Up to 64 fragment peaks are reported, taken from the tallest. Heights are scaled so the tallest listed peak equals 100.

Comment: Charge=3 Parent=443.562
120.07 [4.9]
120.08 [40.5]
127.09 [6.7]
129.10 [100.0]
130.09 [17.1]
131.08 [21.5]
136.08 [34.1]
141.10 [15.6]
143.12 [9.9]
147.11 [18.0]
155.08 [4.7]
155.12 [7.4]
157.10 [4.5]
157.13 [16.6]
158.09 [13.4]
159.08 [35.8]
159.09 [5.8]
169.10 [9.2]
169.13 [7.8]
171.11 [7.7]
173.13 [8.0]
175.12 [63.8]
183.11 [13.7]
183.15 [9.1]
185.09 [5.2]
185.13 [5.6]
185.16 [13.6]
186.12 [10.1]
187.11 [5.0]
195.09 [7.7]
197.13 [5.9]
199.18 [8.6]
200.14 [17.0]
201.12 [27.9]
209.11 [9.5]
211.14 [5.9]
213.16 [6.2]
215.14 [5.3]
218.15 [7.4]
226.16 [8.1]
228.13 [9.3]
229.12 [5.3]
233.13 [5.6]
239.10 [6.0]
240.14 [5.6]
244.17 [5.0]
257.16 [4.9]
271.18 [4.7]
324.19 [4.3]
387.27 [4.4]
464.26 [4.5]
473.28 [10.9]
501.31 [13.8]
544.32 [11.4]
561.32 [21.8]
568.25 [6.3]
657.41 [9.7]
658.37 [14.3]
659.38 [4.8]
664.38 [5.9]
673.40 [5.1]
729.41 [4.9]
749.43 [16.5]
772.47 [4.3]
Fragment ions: 175.12 (y1) | 387.27 (y3) | 501.31 (y4) | 664.38 (y5) | 209.11 (b2) | 568.25 (b6) | 158.09 (y1-NH3) | 257.16 (y2-NH3) | 136.08 (immonium Y)
Candidate peptides:
* AHGSTNPYNIVR, probability 99%
PTMs: none; Chemical formula: C57H89N19O18; Calculated monoisotopic mass: 1327.6633 Da; Explained intensity: 19%; Bond coverage: 6 of 11; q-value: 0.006; Neutral mass: 1327.664 Da; Residues whose order the peaks leave open: A1-H2, G3-N6, I10-V11

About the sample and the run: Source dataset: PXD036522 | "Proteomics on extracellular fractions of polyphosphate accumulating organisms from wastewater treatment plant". Experimental condition: organism: polyphosphate accumulating organism enrichment (Ca. Accumulibacter, Dechloromonas); material: extracellular polymeric substances of enrichment biomass; treatment: 13C-acetate labelling; medium: mineral medium with acetate and yeast extract; setting: anaerobic-aerobic sequencing batch reactor, end of aerobic phase; extract: alkaline EPS extraction (0.1 M NaOH, 80 °C). Digest: trypsin. The instrument in this experiment was Q Exactive; ions were fragmented by HCD.